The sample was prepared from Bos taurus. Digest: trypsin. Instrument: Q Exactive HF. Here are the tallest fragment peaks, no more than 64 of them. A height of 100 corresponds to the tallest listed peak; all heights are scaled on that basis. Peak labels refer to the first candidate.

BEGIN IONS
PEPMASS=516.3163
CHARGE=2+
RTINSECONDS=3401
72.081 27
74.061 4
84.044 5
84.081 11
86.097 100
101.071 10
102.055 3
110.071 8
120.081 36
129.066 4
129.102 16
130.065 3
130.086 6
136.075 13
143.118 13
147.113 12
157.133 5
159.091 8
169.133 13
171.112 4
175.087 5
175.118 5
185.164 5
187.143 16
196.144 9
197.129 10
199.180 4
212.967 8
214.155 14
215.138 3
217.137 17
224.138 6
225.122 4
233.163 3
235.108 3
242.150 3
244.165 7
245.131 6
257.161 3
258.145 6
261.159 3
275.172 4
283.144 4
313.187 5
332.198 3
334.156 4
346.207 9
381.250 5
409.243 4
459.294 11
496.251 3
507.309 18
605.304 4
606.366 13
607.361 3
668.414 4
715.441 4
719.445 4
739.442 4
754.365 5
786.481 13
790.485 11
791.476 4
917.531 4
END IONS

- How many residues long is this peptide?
  It contains 9 residues.

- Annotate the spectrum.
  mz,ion
86.097,L/I immonium
120.081,F immonium
507.309,prec-H2O 2+
129.102,y1-H2O
214.155,a2
606.366,y5
147.113,y1
790.485,y7
459.294,y4
84.081,K-NH3 immonium
101.071,a1
346.207,y3
130.086,y1-NH3
258.145,y2-NH3
224.138,b2-H2O
84.044,Q-NH3 immonium
313.187,b3
668.414,b6-H2O
719.445,y6
275.172,y2
225.122,b2-NH3
409.243,b4-NH3
242.150,b2
261.159,internal-LF
332.198,internal-ALF
233.163,internal-LF-CO
257.161,y2-H2O

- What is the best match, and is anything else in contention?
  1. QLALFLAQK 99%

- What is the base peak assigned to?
  Peak m/z 86.097 -> L/I immonium: the immonium ion of leucine or isoleucine.